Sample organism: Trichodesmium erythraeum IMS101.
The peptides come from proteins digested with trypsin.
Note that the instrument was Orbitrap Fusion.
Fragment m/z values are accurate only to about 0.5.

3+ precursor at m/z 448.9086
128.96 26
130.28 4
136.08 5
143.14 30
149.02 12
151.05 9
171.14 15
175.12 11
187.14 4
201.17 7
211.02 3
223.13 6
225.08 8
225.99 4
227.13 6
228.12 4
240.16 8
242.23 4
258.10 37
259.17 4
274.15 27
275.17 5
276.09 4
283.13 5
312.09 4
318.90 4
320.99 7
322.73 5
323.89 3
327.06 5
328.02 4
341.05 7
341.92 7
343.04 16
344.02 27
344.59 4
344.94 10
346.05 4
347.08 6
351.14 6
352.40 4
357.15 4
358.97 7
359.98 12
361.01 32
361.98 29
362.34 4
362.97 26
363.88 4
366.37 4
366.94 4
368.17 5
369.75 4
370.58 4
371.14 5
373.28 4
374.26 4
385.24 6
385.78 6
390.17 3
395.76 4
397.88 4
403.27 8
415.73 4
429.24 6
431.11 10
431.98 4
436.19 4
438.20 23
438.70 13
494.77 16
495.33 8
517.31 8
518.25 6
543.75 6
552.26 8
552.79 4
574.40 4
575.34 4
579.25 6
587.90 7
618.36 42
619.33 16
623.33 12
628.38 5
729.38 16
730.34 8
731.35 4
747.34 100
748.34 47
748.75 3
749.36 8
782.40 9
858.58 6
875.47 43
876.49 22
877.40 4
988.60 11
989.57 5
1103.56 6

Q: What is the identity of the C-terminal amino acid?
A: R = arginine.

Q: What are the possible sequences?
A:
1) VAADLKETNEVR 99%

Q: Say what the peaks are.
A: y6 = 747.34; y6 13C = 748.34; y7 = 875.47; y5 = 618.36; a2 = 143.14; y2 = 274.15; y7++ = 438.20; y7 13C = 876.49; y5 13C = 619.33; y8++ = 494.77; y6-H2O = 729.38; b2 = 171.14; y11++ = 623.33; y8 = 988.60; y1 = 175.12; y6-H2O 13C = 730.34; y3 = 403.27; y4 = 517.31; y9++ = 552.26; y10++ = 587.90; y3-H2O = 385.24; y9 = 1103.56; y8 13C = 989.57; b3 = 242.23; b4 = 357.15

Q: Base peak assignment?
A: You are looking at y6 at m/z 747.34, which corresponds to the last 6 residues (ETNEVR), charge 1+.

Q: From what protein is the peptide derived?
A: Uncharacterized protein (Tery_0600, Q118N0), residues 132 to 143.

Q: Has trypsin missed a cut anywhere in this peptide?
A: The enzyme failed to cut after K6, giving a count of 1.